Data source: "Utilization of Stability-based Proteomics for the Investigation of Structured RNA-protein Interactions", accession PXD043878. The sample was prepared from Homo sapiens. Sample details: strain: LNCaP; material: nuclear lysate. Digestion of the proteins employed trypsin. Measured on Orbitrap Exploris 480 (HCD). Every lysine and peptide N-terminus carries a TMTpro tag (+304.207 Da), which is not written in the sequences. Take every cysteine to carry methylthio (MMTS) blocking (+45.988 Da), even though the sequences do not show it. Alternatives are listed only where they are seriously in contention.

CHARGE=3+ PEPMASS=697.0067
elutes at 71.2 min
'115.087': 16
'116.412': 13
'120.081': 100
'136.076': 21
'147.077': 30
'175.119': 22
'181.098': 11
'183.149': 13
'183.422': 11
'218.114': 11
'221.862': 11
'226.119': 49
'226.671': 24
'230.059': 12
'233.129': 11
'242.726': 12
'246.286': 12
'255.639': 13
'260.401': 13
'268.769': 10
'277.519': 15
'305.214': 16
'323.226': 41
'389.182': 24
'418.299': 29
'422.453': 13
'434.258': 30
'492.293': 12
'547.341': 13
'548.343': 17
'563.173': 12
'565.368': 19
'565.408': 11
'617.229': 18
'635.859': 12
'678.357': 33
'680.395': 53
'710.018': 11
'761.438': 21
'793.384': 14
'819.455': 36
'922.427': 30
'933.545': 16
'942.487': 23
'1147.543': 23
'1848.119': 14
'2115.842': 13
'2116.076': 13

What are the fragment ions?
* 175.119 = y1
* 492.293 = y4
* 678.357 = y6
* 793.384 = y7
* 922.427 = y8
* 1147.543 = y10
* 418.299 = b1
* 565.368 = b2
* 680.395 = b3
* 942.487 = b5
* 120.081 = immonium F
* 305.214 = intact tag

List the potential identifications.
* LFDFDPQEDGELGFR, probability 99%

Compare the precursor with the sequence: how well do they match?
The computed m/z is 697.0114; the error is therefore -6.8 ppm.